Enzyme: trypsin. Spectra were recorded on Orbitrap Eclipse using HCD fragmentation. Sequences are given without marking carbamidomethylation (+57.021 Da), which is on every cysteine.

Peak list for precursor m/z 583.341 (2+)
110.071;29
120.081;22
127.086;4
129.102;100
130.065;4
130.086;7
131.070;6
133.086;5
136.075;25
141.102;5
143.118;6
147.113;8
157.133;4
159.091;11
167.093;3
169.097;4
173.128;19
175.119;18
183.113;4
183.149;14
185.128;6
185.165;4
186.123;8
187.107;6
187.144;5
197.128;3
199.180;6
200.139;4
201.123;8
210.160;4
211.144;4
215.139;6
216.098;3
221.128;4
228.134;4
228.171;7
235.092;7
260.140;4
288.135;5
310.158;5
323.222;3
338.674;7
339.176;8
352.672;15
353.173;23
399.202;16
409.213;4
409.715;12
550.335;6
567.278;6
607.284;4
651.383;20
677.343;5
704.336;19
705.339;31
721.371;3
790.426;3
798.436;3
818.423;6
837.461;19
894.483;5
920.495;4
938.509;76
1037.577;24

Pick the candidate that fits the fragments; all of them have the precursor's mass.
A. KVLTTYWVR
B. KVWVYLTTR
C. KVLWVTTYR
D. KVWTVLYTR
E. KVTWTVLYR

Choice E (KVTWTVLYR).

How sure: confident
Assigned peaks: 136.08 Imm-Y, 159.09 Imm-W, 175.12 y1+, 210.16 b2-H2O+, 211.14 b2-NH3+, 228.17 b2+, 550.34 y4+, 651.38 y5+, 837.46 y6+, 920.50 y7-H2O+, 938.51 y7+, 1037.58 y8+